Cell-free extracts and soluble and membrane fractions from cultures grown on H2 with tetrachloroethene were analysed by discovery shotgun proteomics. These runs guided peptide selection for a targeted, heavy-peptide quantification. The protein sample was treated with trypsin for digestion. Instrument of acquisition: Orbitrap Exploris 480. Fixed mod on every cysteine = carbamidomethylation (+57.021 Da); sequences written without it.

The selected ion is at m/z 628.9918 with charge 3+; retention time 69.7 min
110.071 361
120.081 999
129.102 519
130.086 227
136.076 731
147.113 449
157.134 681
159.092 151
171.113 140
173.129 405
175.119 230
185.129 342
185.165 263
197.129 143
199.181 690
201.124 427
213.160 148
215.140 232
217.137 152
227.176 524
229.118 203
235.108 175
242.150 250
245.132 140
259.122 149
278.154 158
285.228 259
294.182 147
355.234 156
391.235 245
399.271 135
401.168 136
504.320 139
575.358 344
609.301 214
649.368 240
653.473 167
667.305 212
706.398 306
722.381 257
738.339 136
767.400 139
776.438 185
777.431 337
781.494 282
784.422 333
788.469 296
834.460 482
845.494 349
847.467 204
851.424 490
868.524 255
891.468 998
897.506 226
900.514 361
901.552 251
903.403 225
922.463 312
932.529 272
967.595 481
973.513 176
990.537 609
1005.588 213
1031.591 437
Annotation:
ion	m/z
y1+ +K	147.113
y2+ +M	278.154
y3+ +L	391.235
y4+ +L	504.320
y5+ +A	575.358
y6+ +M	706.398
y7+ +A	777.431
y8+ +G	834.460
b2+ +AI	185.129
b6+	609.301
b7+ +L	722.381
b8+ +E	851.424
b9+ +A	922.463
y1-H2O+	129.102
y1-NH3+	130.086
a2+	157.134
immonium H	110.071
Interpretation: AITAHDLEAEGAMALLMK, probability 99%
Formula: C81H137N21O26S2
Mass error: +2.7 ppm
Explained intensity: 29%
Neutral mass: 1883.954 Da
Order not fixed by the main ion series: A1-I2, T3-D6
Probable co-eluting peptide: IAGILDSNIVNQNQLFK, 3+, precursor 629.68. Ions: b3+ 242.150, y2+ 294.182, b4+ 355.234, y5+ 649.368, b8+ 784.422, y7+ 891.468, b9+ 897.506, y8+ 990.537